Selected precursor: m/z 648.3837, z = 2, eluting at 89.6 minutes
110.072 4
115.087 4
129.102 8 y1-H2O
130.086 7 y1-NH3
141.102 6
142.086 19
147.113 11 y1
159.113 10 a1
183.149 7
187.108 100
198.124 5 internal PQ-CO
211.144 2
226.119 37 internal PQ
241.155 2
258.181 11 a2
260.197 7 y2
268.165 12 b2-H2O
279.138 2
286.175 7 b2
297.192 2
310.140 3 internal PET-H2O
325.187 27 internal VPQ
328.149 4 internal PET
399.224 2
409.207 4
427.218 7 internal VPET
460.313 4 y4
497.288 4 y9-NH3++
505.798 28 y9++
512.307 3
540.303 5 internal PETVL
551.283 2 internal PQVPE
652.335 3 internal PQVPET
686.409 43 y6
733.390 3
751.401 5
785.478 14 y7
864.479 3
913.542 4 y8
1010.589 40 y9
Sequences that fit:
  K(+58.01)VPQVPETVLK (75%)
Precursor neutral mass: 1294.753 Da

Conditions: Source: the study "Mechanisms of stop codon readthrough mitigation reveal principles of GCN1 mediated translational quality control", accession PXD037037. Species listed for the study: Caenorhabditis elegans and Homo sapiens. The digesting enzyme was trypsin. Instrument used: Q Exactive HF. Fragmentation used: HCD.